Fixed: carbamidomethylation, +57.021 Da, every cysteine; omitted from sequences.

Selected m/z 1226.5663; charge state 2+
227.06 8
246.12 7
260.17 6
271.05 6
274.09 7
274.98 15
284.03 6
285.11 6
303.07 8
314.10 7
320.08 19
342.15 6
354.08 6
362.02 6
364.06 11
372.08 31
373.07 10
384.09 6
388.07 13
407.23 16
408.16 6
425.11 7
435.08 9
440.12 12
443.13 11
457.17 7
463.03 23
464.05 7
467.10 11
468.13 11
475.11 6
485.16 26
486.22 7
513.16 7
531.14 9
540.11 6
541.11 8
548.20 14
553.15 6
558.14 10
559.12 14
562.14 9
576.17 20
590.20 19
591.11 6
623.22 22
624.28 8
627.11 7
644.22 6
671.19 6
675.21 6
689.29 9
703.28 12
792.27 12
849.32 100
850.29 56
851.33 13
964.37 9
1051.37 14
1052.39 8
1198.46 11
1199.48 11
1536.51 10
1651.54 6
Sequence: TSNCIILDSSYFSDPESEFLK
Estimated confidence: very high, 99%
Modifications: only the fixed ones
Molecular formula: C108H162N24O39S
Theoretical neutral mass: 2451.1152 Da
Share of listed intensity explained: 50%
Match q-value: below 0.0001
Observed mass: 2451.118 Da
Peak assignments: 849.32 [y7] | 850.29 [y7 iso1] | 463.03 [b4] | 623.22 [y5] | 576.17 [b5] | 407.23 [y3] | 274.98 [a3] | 548.20 [a5] | 1051.37 [y9] | 559.12 [b5-NH3] | 1198.46 [y10] | 558.14 [b5-H2O] | 964.37 [y8] | 689.29 [b6] | 435.08 [a4] | 624.28 [y5 iso1] | 1052.39 [y9 iso1] | 303.07 [b3] | 464.05 [b4 iso1] | 285.11 [b3-H2O] | 671.19 [b6-H2O] | 408.16 [y3 iso1] | 260.17 [y2]

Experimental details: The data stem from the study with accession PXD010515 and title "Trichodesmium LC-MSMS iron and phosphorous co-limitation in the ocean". The biological material was derived from Trichodesmium erythraeum IMS101. Recorded for this sample: strain: IMS101. Proteolytic enzyme: trypsin. Acquisition was done on Orbitrap Fusion. Fragments were measured at unit resolution, so match them within 0.5 m/z.